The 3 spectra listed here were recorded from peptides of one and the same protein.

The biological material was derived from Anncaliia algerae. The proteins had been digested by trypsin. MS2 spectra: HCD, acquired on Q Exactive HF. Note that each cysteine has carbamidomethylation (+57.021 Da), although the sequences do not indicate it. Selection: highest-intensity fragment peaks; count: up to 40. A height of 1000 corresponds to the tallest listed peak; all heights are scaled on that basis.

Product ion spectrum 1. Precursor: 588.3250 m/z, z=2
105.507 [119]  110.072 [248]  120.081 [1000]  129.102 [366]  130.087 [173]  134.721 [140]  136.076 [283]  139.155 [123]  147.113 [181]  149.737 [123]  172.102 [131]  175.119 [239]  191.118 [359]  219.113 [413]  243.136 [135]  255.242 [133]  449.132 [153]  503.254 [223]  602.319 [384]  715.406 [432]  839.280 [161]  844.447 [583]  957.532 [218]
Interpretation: FAIELVEQAR
Estimated confidence: 0.99
Other candidates: nothing close
Labelled peaks:
| m/z | ion |
|---|---|
| 120.08 | imm(F) |
| 175.12 | y1 |
| 191.12 | a2 |
| 219.11 | b2 |
| 503.25 | y4 |
| 602.32 | y5 |
| 715.41 | y6 |
| 844.45 | y7 |
| 957.53 | y8 |

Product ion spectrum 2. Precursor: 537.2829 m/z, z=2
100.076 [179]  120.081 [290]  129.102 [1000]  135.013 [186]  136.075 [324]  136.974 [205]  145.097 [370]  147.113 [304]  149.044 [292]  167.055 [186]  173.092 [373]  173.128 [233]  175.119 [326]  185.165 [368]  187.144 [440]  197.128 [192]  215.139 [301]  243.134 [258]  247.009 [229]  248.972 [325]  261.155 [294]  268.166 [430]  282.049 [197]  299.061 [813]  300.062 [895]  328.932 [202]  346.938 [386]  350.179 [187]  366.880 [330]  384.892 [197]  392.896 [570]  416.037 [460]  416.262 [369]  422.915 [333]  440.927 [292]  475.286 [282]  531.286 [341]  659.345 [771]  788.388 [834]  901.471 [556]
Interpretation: ATLEQDLQR
Estimated confidence: 0.99
Other candidates: nothing close
Labelled peaks:
| m/z | ion |
|---|---|
| 145.10 | a2 |
| 173.09 | b2 |
| 175.12 | y1 |
| 268.17 | b3-H2O |
| 416.26 | y3 |
| 531.29 | y4 |
| 659.35 | y5 |
| 788.39 | y6 |
| 901.47 | y7 |

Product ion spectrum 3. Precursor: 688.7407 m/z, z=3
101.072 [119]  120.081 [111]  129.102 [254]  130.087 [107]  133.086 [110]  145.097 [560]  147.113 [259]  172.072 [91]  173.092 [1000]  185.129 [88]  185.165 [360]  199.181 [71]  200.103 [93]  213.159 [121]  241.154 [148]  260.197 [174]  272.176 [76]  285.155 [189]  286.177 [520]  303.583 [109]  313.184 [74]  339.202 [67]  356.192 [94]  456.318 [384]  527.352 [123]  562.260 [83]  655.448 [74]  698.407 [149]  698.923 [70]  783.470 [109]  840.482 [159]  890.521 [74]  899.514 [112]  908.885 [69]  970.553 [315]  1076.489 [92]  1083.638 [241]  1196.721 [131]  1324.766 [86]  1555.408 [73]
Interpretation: TALVNGLAQLIAEDKAPVLK
Estimated confidence: 0.99
Other candidates: nothing close
Labelled peaks:
| m/z | ion |
|---|---|
| 101.07 | imm(Q) |
| 129.10 | y1-H2O |
| 130.09 | y1-NH3 |
| 145.10 | a2 |
| 147.11 | y1 |
| 172.07 | int(NG) |
| 173.09 | b2 |
| 185.13 | int(AL) |
| 185.17 | int(LV-CO) |
| 200.10 | int(AQ) |
| 213.16 | int(LV) |
| 260.20 | y2 |
| 285.16 | int(NGL) |
| 286.18 | b3 |
| 313.18 | int(LAQ) |
| 356.19 | int(NGLA) |
| 456.32 | y4 |
| 527.35 | y5 |
| 655.45 | y6 |
| 698.41 | y13(2+) |
| 783.47 | y15(2+) |
| 840.48 | y16(2+) |
| 899.51 | y8 |
| 970.55 | y9 |
| 1083.64 | y10 |
| 1196.72 | y11 |
| 1324.77 | y12 |

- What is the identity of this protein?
  ATP-dependent chaperone ClpB (H312_02736, A0A059EY66).

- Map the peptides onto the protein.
  FAIELVEQAR (148-157), TALVNGLAQLIAEDKAPVLK (197-216), ATLEQDLQR (409-417).

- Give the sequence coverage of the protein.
  The covered part amounts to 39 of 844 residues (5%).